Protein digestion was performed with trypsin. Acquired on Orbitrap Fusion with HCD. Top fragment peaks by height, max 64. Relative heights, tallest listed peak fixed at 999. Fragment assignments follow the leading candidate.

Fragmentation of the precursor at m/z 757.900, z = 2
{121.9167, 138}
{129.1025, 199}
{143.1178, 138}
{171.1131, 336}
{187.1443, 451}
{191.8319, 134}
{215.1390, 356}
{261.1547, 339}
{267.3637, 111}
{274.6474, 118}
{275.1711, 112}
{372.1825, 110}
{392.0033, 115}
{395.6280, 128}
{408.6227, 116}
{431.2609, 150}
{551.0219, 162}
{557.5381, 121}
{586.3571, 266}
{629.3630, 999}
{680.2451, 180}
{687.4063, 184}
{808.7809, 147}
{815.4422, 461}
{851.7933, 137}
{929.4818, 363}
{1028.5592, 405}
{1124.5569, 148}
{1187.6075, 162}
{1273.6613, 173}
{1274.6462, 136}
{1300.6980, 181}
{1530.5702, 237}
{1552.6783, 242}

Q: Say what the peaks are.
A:
y3 +GGK	261.1547
y5 +GL	431.2609
y7 +PT	629.3630
y8 +W	815.4422
y9 +N	929.4818
y10 +V	1028.5592
y13 +GST	1273.6613
b2 +IG	171.1131
y1-H2O	129.1025
b12-NH3	1124.5569
a2	143.1178

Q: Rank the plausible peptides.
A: IGAGSTVNWPTGLGGK
P(correct): 99%